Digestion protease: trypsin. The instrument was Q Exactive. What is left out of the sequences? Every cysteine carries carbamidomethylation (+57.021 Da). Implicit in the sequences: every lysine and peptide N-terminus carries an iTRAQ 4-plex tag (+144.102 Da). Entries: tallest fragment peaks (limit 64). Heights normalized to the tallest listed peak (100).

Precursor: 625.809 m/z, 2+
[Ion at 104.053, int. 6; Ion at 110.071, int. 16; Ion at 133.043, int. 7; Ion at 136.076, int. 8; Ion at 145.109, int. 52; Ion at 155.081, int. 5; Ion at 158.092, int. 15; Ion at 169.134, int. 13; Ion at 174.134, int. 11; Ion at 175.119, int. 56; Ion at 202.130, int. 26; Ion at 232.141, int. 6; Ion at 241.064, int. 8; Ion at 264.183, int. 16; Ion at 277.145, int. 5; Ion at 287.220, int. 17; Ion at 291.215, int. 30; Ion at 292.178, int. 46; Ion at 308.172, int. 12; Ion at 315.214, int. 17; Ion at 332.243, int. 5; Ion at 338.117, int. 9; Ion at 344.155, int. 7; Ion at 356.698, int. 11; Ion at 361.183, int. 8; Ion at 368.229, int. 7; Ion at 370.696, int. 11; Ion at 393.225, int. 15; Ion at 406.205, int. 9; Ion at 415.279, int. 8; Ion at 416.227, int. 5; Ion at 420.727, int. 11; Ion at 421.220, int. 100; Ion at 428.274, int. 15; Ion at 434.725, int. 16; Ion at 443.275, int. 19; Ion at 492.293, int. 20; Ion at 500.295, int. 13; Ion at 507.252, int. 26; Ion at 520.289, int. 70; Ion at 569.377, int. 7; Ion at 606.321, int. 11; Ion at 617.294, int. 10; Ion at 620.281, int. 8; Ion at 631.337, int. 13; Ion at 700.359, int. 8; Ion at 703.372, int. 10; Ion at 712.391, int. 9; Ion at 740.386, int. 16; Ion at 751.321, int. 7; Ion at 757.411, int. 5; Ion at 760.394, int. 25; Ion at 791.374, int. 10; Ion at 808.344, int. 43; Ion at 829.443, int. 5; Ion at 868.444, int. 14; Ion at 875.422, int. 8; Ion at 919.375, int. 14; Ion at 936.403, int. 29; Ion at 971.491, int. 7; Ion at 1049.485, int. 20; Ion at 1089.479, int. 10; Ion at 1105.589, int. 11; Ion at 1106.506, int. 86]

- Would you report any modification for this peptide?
  No, there is none to report.

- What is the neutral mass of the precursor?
  1249.603 Da = 2 × (m/z − 1.00728).

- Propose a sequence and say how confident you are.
  GLQGMCVGER (99%)

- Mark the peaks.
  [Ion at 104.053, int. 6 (immonium M); Ion at 110.071, int. 16 (?); Ion at 133.043, int. 7 (immonium C(cam)); Ion at 136.076, int. 8 (?); Ion at 145.109, int. 52 (tag ion); Ion at 155.081, int. 5 (?); Ion at 158.092, int. 15 (y1-NH3); Ion at 169.134, int. 13 (?); Ion at 174.134, int. 11 (a1); Ion at 175.119, int. 56 (y1); Ion at 202.130, int. 26 (b1); Ion at 232.141, int. 6 (?); Ion at 241.064, int. 8 (?); Ion at 264.183, int. 16 (?); Ion at 277.145, int. 5 (?); Ion at 287.220, int. 17 (a2); Ion at 291.215, int. 30 (?); Ion at 292.178, int. 46 (?); Ion at 308.172, int. 12 (?); Ion at 315.214, int. 17 (b2); Ion at 332.243, int. 5 (?); Ion at 338.117, int. 9 (?); Ion at 344.155, int. 7 (y3-NH3); Ion at 356.698, int. 11 (?); Ion at 361.183, int. 8 (y3); Ion at 368.229, int. 7 (?); Ion at 370.696, int. 11 (?); Ion at 393.225, int. 15 (?); Ion at 406.205, int. 9 (?); Ion at 415.279, int. 8 (a3); Ion at 416.227, int. 5 (?); Ion at 420.727, int. 11 (?); Ion at 421.220, int. 100 (?); Ion at 428.274, int. 15 (?); Ion at 434.725, int. 16 (?); Ion at 443.275, int. 19 (b3); Ion at 492.293, int. 20 (?); Ion at 500.295, int. 13 (b4); Ion at 507.252, int. 26 (?); Ion at 520.289, int. 70 (?); Ion at 569.377, int. 7 (?); Ion at 606.321, int. 11 (?); Ion at 617.294, int. 10 (precursor-NH3++); Ion at 620.281, int. 8 (y5); Ion at 631.337, int. 13 (b5); Ion at 700.359, int. 8 (?); Ion at 703.372, int. 10 (?); Ion at 712.391, int. 9 (?); Ion at 740.386, int. 16 (?); Ion at 751.321, int. 7 (y6); Ion at 757.411, int. 5 (?); Ion at 760.394, int. 25 (?); Ion at 791.374, int. 10 (b6); Ion at 808.344, int. 43 (y7); Ion at 829.443, int. 5 (?); Ion at 868.444, int. 14 (?); Ion at 875.422, int. 8 (?); Ion at 919.375, int. 14 (y8-NH3); Ion at 936.403, int. 29 (y8); Ion at 971.491, int. 7 (?); Ion at 1049.485, int. 20 (y9); Ion at 1089.479, int. 10 (?); Ion at 1105.589, int. 11 (?); Ion at 1106.506, int. 86 (?)]

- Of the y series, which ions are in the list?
  y1, y3, y5, y6, y7, y8 and y9.